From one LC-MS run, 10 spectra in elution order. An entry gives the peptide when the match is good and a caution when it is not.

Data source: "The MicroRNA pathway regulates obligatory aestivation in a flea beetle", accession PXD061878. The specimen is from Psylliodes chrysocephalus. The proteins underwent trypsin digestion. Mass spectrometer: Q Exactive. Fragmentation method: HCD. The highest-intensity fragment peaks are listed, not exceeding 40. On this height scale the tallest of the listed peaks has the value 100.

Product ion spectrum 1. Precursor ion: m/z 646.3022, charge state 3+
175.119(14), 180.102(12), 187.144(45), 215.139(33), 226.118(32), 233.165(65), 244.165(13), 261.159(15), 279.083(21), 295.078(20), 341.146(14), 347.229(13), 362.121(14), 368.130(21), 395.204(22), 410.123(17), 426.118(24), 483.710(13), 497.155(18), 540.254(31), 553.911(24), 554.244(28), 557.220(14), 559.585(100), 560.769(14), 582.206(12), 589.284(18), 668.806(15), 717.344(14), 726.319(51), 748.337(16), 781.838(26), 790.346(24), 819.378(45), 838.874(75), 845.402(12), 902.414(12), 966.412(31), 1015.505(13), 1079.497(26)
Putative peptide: FIPQDTDFQQQH(+57.02)GYR 75%
Observed mass: 1935.885 Da
Peak labels:
y1 175.119
a2 233.165
b2 261.159
PQD internal 341.146
y3 395.204
PQDTD internal 557.220
y13^3 559.585
y8^2 560.769
y4 589.284
y10^2 668.806
y5 717.344
y11^2 726.319
y12-NH3^2 781.838
y12^2 790.346
y13^2 838.874
y6 845.402

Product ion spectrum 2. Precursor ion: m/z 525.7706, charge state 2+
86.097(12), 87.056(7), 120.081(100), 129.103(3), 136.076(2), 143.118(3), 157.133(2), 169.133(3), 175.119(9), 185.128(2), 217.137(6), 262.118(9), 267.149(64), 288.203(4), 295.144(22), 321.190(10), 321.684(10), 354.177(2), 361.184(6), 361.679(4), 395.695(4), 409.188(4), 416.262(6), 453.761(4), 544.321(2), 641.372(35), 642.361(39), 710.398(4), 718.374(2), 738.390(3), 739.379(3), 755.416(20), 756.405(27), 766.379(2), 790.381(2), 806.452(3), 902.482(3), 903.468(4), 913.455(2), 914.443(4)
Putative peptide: FFN(+0.98)PQQLR 80%; FFNPQ(+0.98)QLR 15%
These differ only in where the modification sits.
Protein: Uncharacterized protein (PSYICH_LOCUS1702, A0A9P0CBI3); Observed mass: 1049.527 Da
Peak labels, taking the likeliest candidate:
L/I immonium 86.097
F immonium 120.081
y1 175.119
a2 267.149
y2 288.203
b2 295.144
y5^2 321.190
PQQ internal 354.177
y3 416.262
y4 544.321
y5 641.372
y6-NH3 739.379
y6 756.405
y7 903.468

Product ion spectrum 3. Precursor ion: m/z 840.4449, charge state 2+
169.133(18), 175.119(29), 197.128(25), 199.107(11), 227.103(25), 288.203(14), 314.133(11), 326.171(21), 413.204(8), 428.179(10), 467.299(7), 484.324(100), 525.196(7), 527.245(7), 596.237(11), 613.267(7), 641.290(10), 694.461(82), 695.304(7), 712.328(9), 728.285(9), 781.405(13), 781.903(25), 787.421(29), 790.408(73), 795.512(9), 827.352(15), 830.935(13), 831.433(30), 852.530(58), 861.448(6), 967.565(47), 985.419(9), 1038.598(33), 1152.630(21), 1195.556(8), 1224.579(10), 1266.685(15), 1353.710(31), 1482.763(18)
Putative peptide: VPESNNADGTPIPVIR with an M+1 precursor 99%
Chemical formula: C72H119N21O25; Matched intensity: 91%; Protein: Uncharacterized protein (PSYICH_LOCUS12304, A0A9P0GJJ2); Observed mass: 1678.875 Da (M+1 peak); Stretches of unproven order: P11-I12, P13-V14
Peak labels:
a2 169.133
y1 175.119
b2 197.128
TP internal 199.107
PE internal 227.103
y2 288.203
PES internal 314.133
b3 326.171
b4 413.204
PESN internal 428.179
y4-NH3 467.299
y4 484.324
b5 527.245
b6 641.290
y6 694.461
b7-NH3 695.304
b7 712.328
y15-H2O^2 781.405
y15-NH3^2 781.903
y15^2 790.408
y7 795.512
b8 827.352
precursor-H2O^2 830.935
precursor-NH3^2 831.433
y8 852.530
y9 967.565
b10 985.419
y10 1038.598
y11 1152.630
b12 1195.556
y12 1266.685
y13 1353.710
y14 1482.763

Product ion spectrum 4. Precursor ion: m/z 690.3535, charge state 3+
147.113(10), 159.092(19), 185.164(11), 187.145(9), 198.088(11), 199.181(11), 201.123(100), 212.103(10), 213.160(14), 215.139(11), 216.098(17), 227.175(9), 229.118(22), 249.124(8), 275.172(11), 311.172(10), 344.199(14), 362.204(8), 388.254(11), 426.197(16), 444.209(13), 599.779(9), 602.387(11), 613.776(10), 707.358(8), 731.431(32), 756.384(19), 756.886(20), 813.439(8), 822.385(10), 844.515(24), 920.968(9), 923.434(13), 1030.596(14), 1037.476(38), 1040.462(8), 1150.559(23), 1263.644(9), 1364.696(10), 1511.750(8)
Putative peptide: DLNTIFTLINTDEESSKK with an M+1 precursor 99%
Chemical formula: C89H146N22O34; Matched intensity: 63%; Protein: NADPH--cytochrome P450 reductase (PSYICH_LOCUS1634, A0A9P0CGC0); Observed mass: 2068.039 Da (M+1 peak); Stretches of unproven order: D1-L2, N3-T4, E13-K17
Peak labels:
y1 147.113
TI-CO internal 187.145
NT-H2O internal 198.088
LI-CO internal 199.181
a2 201.123
TI internal 215.139
NT internal 216.098
LI internal 227.175
b2 229.118
FT internal 249.124
b4-H2O 426.197
b4 444.209
y6 707.358
y13^2 756.384
y13^2 13C 756.886
y7 822.385
y8 923.434
y9 1037.476
y10 1150.559
y11 1263.644
y12 1364.696
y13 1511.750

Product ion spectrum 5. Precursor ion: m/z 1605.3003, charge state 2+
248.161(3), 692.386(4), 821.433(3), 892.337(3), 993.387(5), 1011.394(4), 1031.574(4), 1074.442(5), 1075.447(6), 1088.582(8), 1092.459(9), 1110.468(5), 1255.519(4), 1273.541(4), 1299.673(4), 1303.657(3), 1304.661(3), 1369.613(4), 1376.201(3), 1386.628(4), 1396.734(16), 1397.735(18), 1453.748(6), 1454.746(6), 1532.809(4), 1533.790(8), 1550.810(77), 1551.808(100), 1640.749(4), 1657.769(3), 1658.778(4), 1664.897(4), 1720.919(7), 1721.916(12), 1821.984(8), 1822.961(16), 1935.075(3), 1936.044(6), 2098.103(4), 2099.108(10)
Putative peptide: NDSGSASGSFTVYITGLPGPPNGPLETTEITK with an M+2 precursor 90%
Chemical formula: C140H219N35O51; Matched intensity: 89%; Protein: non-specific serine/threonine protein kinase (PSYICH_LOCUS4557, A0A9P0CR31); Observed mass: 3208.586 Da (M+2 peak); Stretches of unproven order: N1-T11, G16-L17, P21-N22, P24-L25, T27-I30, T31-K32
Peak labels:
y2 248.161
y6 692.386
y7 821.433
b10-H2O 892.337
b11-H2O 993.387
b11 1011.394
y9 1031.574
y10 1088.582
b12-H2O 1092.459
b12 1110.468
b13-H2O 1255.519
b13 1273.541
y12 1299.673
b14-NH3 1369.613
b14 1386.628
y13 1396.734
y13 13C 1397.735
y14 1453.748
y14 13C 1454.746
y15-H2O 1532.809
y15-NH3 1533.790
y15 1550.810
y15 13C 1551.808
b17-NH3 1640.749
b17 1657.769
b17 13C 1658.778
y17 1720.919
y17 13C 1721.916
y18 1821.984
y19 1935.075
y20 2098.103
y20 13C 2099.108

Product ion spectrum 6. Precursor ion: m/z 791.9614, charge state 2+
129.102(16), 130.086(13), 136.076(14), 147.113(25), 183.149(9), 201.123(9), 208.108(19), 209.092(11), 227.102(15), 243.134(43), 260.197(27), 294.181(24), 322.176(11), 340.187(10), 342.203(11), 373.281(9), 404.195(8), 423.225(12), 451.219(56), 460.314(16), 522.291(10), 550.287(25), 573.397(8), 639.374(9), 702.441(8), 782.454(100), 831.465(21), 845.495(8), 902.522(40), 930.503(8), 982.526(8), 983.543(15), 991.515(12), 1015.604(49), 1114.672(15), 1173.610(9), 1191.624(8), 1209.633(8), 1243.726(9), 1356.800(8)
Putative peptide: QPIEVLAEEISLLK with an M+1 precursor 99%
Chemical formula: C72H124N16O23; Matched intensity: 77%; Protein: Myosin light chain kinase, smooth muscle (PSYICH_LOCUS3362, A0A9P0G9M1); Observed mass: 1581.908 Da (M+1 peak); Stretches of unproven order: Q1-P2, A7-E8
Peak labels:
y1-H2O 129.102
y1-NH3 130.086
y1 147.113
IS internal 201.123
b2-H2O 208.108
b2-NH3 209.092
IE internal 243.134
y2 260.197
b3-NH3 322.176
PIE internal 340.187
IEV internal 342.203
y3 373.281
b4-NH3 451.219
y4 460.314
b5-NH3 550.287
y5 573.397
y6 702.441
precursor-H2O^2 782.454
y8 902.522
b9-H2O 991.515
y9 1015.604
y10 1114.672
b11-H2O 1191.624
b11 1209.633
y11 1243.726
y12 1356.800

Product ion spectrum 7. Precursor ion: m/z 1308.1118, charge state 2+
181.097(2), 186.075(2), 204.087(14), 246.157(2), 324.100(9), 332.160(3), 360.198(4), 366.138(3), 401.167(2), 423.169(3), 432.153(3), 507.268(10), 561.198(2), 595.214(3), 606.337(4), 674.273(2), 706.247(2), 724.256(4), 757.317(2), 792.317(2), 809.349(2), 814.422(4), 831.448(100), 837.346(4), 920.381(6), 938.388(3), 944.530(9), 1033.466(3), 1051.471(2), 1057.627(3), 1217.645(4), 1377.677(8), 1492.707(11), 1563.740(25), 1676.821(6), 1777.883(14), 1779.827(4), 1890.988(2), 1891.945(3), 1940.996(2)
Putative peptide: YC(+57.02)VGDEITIADC(+57.02)C(+57.02)LIPQVFNAR with an M+1 precursor 99%
Chemical formula: C112H176N30O36S3; Matched intensity: 85%; Protein: maleylacetoacetate isomerase (PSYICH_LOCUS11012, A0A9P0D2C6); Observed mass: 2614.209 Da (M+1 peak); Stretches of unproven order: Y1-C2, G4-D5, P16-Q17, A21-R22
Peak labels:
y2 246.157
b2 324.100
y3 360.198
VGDE internal 401.167
b3 423.169
C(+57.02)VGD internal 432.153
y4 507.268
b5 595.214
y5 606.337
b6-H2O 706.247
b6 724.256
a7 809.349
y7-NH3 814.422
y7 831.448
b7 837.346
b8-H2O 920.381
b8 938.388
y8 944.530
b9-H2O 1033.466
b9 1051.471
y9 1057.627
y10 1217.645
y11 1377.677
y12 1492.707
y13 1563.740
y14 1676.821
y15 1777.883

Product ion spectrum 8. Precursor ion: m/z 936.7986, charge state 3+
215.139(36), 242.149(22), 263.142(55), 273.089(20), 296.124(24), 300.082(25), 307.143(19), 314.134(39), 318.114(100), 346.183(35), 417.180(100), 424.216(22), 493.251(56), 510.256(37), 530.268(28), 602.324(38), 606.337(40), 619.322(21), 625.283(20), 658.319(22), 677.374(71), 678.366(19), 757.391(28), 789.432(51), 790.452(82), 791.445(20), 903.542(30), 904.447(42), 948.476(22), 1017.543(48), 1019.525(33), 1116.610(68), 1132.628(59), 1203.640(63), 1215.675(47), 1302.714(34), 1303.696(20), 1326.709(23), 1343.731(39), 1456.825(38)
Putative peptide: ELDEM(+15.99)VNEATGPINFTQLLALFGNR 80%
Observed mass: 2807.374 Da
Peak labels:
a2 215.139
y3 346.183
y4 493.251
y5 606.337
y6 677.374
y7 790.452
y8 903.542

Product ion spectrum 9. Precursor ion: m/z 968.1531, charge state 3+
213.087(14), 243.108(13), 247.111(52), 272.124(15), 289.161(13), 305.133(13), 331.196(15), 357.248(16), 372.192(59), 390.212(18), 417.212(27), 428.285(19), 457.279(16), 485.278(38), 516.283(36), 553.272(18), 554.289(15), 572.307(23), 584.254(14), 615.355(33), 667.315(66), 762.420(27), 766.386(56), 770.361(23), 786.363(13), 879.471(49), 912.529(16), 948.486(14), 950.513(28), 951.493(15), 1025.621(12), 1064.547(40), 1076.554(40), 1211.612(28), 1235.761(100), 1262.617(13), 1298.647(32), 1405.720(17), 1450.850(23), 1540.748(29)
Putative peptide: TPFAVVFWQWVNQSFNALVNYTNR with an M+1 precursor 98%
Chemical formula: C138H193N35O35; Matched intensity: 58%; Protein: Sidoreflexin (PSYICH_LOCUS7714, A0A9P0CYQ5); Observed mass: 2901.437 Da (M+1 peak); Stretches of unproven order: T1-A4, N12-Q13, N23-R24
Peak labels:
NQ internal 243.108
y2 289.161
y3-H2O 372.192
y3 390.212
b4 417.212
b5 516.283
y4 553.272
b6 615.355
y5 667.315
b7 762.420
y6 766.386
y7 879.471
b8 948.486
y8 950.513
y9 1064.547
b9 1076.554
y10 1211.612
b10 1262.617
y11 1298.647
y13 1540.748

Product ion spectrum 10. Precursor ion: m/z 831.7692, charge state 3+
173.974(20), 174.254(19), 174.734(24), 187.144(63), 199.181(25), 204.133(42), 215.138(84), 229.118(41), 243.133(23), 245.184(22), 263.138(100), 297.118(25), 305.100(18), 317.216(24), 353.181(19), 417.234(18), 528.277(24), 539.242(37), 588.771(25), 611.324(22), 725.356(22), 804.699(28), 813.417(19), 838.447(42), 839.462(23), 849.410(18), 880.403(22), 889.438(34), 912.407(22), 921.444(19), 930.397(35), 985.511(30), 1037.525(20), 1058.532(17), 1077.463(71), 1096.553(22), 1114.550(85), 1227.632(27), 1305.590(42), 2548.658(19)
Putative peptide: LTWADVYFVGLLEFLNYMLGK with an M+1 precursor 99%
Chemical formula: C122H178N24O30S; Matched intensity: 39%; Protein: glutathione transferase (PSYICH_LOCUS1666, A0A9P0G8A0); Observed mass: 2492.286 Da (M+1 peak); Stretches of unproven order: L1-T2, W3-Y7, F8-L11, Y17-M18, G20-K21
Peak labels:
a2 187.144
y2 204.133
b2 215.138
y3 317.216
y5 611.324
y6 725.356
y7 838.447
b7 849.410
y8 985.511
y18-H2O^2 1037.525
y9-H2O 1096.553
y9 1114.550
y10 1227.632